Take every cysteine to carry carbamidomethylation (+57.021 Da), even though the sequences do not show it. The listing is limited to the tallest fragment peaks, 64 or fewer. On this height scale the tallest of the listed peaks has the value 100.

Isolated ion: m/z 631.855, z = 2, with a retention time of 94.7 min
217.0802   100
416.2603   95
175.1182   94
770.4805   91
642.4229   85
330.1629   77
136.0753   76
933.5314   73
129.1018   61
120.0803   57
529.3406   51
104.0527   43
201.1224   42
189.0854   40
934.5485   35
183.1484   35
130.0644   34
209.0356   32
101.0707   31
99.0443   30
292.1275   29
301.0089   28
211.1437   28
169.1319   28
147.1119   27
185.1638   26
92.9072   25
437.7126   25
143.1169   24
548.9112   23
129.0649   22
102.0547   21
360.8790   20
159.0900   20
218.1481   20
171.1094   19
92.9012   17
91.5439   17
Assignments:
ion	m/z
y1	175.1182
y4	416.2603
y5	529.3406
y6	642.4229
y7	770.4805
b2	217.0802
b3	330.1629
a2	189.0854
int GA	129.0649
int LG-CO	143.1169
int LG	171.1094
int YQ	292.1275
imm Q	101.0707
imm Y	136.0753
Peptide candidates:
- TDLYQLLGAIR, secure, 99%
Mods: none

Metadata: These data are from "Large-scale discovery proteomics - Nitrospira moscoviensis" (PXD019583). The sample was obtained from Nitrospira moscoviensis. Sample conditions: run type: fraction series; strain: M-1; genome: NZ_CP011801.1; material: cells; medium: NOB mineral salts medium with nitrite; setting: membrane bioreactor, steady state; extract: soluble protein fraction, high pH reversed-phase fractionated; fraction: high pH fraction 7. The enzyme used for digestion was trypsin. The mass spectrometer was Q Exactive.